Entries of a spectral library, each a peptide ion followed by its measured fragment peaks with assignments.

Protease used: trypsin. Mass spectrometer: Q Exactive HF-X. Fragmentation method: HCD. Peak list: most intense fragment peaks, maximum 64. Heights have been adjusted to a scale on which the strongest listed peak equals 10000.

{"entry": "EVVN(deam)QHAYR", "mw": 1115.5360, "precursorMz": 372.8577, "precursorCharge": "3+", "masses": [101.07,102.00,102.06,110.07,120.08,129.07,129.10,130.09,133.05,133.06,136.06,138.09,143.12,147.11,155.12,175.12,183.12,201.13,211.11,216.93,217.81,229.10,231.12,244.10,246.13,246.18,249.10,262.15,264.91,273.65,282.92,294.96,300.95,311.19,312.93,312.97,328.67,329.16,337.67,338.18,354.96,363.20,367.20,367.52,386.19,386.68,395.19,402.21,409.23,417.40,422.74,427.70,436.21,444.72,448.23,467.21,468.21,479.28,546.29,599.29,674.34,698.35,712.37,789.37], "heights": [655,643,1036,3572,1403,652,3569,2201,1931,1344,1364,627,1249,2629,1209,3059,9116,2971,1034,816,1057,2212,1349,1133,4595,1985,662,1139,1370,4004,2319,2974,1257,839,737,645,1919,3860,909,2035,750,895,932,817,820,1748,10000,964,3770,1011,6621,736,699,3159,782,766,871,2463,4636,2484,706,1028,1439,1340], "assignment": ["imm(Q)","","a1","imm(H)","","","","","","","","","","","","y1","","a2","b2-H2O","","","","","","","","","","","y4²⁺","","","","","","","","y5-NH3²⁺","y5²⁺","y2","","","","","","y6-NH3²⁺","y6²⁺","","y3","","","","y7-NH3²⁺","y7²⁺","","","","","y4","","y5","","","y6"]}
Conf.: almost certain